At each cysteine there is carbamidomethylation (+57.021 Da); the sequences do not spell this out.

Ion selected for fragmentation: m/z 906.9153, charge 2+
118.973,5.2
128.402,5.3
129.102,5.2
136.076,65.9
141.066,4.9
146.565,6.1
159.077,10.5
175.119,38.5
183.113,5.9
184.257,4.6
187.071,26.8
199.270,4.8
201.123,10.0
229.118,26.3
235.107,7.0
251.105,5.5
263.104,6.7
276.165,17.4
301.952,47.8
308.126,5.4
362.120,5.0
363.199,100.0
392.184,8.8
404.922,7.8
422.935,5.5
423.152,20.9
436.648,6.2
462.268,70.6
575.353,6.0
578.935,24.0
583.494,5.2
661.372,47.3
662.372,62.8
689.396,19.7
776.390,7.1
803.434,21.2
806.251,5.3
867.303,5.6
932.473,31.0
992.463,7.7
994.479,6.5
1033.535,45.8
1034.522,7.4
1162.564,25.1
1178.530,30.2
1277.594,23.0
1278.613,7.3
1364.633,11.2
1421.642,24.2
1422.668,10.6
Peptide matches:
1) IDYGSDETENNIVSTR (almost certain)
Mods: none | Intensity explained: 59% | Backbone bonds with an ion: 14 of 15 | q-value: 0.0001 | Measured neutral mass: 1811.816 Da | Residues whose order the peaks leave open: I1-D2
Identified fragments:
136.08,Imm-Y
175.12,y1
201.12,a2
229.12,b2
276.17,y2
308.13,int. YGS
363.20,y3
392.18,b3
423.15,int. DYGS
462.27,y4
575.35,y5
689.40,y6
803.43,y7
932.47,y8
1033.54,y9
1162.56,y10
1277.59,y11
1364.63,y12
1421.64,y13

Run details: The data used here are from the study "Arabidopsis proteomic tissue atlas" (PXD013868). The sample was prepared from Arabidopsis thaliana. Recorded for this sample: strain: Columbia-0; genotype: wild type. Proteolysis was carried out with trypsin. Peptides were fragmented with HCD and the spectra were recorded on Q Exactive HF.